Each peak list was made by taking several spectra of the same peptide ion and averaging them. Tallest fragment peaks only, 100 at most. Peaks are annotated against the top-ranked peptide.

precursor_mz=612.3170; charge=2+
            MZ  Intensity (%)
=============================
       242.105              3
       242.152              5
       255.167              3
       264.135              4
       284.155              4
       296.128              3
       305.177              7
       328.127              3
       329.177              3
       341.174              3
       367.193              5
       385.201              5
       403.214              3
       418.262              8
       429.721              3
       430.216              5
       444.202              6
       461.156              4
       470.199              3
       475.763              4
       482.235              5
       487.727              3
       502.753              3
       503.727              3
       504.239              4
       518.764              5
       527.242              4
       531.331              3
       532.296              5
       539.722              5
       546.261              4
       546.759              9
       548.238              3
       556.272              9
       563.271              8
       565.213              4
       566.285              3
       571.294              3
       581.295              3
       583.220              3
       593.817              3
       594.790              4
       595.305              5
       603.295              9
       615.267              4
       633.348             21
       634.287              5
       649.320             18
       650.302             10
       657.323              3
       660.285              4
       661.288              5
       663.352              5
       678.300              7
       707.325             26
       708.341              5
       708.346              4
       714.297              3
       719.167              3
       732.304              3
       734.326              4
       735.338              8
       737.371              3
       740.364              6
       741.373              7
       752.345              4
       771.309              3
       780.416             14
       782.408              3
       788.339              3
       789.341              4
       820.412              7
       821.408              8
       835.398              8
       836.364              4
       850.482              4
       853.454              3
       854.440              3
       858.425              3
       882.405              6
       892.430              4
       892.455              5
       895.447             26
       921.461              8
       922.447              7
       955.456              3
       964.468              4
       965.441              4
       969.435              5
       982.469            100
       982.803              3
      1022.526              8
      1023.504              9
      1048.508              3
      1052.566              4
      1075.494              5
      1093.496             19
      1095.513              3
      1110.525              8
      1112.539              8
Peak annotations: y9 at 982.469, y8 at 895.447, y6 at 633.348, y10-NH3 at 1093.496, y7 at 780.416, y10-H2O^2 at 546.759, y10 at 1110.525, y4 at 418.262, y3 at 305.177, b4 at 444.202, y5 at 532.296, y9-NH3 at 965.441, y9-H2O at 964.468, b7-H2O at 788.339, b3 at 329.177
Best hit: IQSDFTNLASK
Conf.: 0.99
Mods: none
Elemental formula: C53H86N14O19
Calculated monoisotopic mass: 1222.6194 Da
Intensity explained: 36%
Backbone bonds with an ion: 8 of 10
Order not fixed by the main ion series: A9-K11

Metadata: Species sampled: Zea mays. Fragmentation method: CID.